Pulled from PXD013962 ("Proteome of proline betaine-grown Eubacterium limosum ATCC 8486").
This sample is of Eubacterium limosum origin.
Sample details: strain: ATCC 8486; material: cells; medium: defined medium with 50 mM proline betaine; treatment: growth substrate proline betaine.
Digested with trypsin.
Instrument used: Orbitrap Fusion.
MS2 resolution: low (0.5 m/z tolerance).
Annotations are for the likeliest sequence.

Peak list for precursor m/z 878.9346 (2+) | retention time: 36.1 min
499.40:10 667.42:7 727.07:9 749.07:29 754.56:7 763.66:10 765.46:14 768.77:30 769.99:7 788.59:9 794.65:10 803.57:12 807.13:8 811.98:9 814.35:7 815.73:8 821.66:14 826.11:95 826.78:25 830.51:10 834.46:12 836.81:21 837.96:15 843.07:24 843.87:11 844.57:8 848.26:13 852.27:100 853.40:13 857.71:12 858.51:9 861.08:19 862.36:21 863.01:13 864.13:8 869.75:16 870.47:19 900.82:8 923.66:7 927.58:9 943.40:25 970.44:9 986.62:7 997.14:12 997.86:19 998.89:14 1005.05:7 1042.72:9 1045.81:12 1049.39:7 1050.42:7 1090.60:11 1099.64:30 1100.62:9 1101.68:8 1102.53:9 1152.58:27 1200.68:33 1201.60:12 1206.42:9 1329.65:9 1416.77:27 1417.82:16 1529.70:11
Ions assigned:
667.42 → y5
814.35 → y6 +F
927.58 → y7 +L
1042.72 → y8 +D
1099.64 → y9 +G
1200.68 → y10 +T
1329.65 → y11 +E
1416.77 → y12 +S
1529.70 → y13 +I
765.46 → y13++
830.51 → b8
943.40 → b9 +L
1090.60 → b10 +F
1100.62 → y9 isotope
1201.60 → y10 isotope
1417.82 → y12 isotope
Candidate: INISETGDLFDELYK [99%]
Formula: C79H121N17O28
Theoretical neutral mass: 1755.8567 Da
Cleavages seen: 9 of 14
Protein's organism: Eubacterium limosum
Precursor neutral mass: 1755.855 Da
Residues whose order the peaks leave open: I1-N2, D11-K15